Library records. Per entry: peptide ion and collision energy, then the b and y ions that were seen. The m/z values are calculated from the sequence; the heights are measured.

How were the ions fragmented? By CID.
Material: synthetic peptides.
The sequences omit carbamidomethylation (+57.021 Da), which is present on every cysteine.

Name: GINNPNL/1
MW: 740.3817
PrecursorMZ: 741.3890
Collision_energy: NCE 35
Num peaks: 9
246.145 3 y2
285.156 3 b3
343.198 100 y3
399.199 35 b4
457.241 27 y4
496.251 17 b5
571.283 38 y5
610.294 44 b6
684.367 6 y6

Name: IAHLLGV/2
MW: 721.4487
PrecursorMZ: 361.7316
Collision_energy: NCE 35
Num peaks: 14
118.086 18 y1
175.108 62 y2
185.128 2 b2
274.681 1 b5++
288.192 10 y3
303.192 3 b6++
305.190 28 y6++
322.187 10 b3
401.276 4 y4
435.271 23 b4
538.335 8 y5
548.355 100 b5
605.377 67 b6
609.372 19 y6

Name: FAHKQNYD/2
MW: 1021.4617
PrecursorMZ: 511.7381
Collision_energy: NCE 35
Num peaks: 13
219.113 2 b2
297.108 3 y2
356.172 10 b3
363.688 2 b6++
402.685 100 y6++
438.204 13 y7++
445.219 43 b7++
484.267 3 b4
539.210 1 y4
612.325 4 b5
667.305 17 y5
726.368 5 b6
804.363 9 y6

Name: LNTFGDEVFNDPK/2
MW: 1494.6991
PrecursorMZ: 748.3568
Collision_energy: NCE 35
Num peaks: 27
228.134 10 b2
244.166 38 y2
329.182 17 b3
359.193 21 y3
360.190 7 y6++
424.711 4 y7++
473.235 29 y4
476.250 7 b4
510.735 1 y9++
533.272 7 b5
584.269 10 y10++
620.304 82 y5
634.793 35 y11++
648.299 18 b6
691.815 18 y12++
719.372 46 y6
777.341 8 b7
848.415 39 y7
876.410 18 b8
963.442 25 y8
1020.463 100 y9
1023.478 12 b9
1137.521 18 b10
1167.532 56 y10
1252.548 65 b11
1268.579 50 y11
1349.601 8 b12

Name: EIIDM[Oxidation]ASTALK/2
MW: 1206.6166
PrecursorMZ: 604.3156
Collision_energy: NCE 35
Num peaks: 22
243.134 13 b2
260.197 11 y2
331.234 12 y3
356.218 5 b3
369.197 1 y7++
426.710 14 y8++
432.282 21 y4
471.245 2 b4
483.252 100 y9++
519.314 36 y5
539.794 3 y10++
590.351 38 y6
618.280 2 b5
689.317 4 b6
737.386 21 y7
776.349 3 b7
852.413 83 y8
877.397 2 b8
948.434 5 b9
965.497 52 y9
1061.518 15 b10
1078.581 1 y10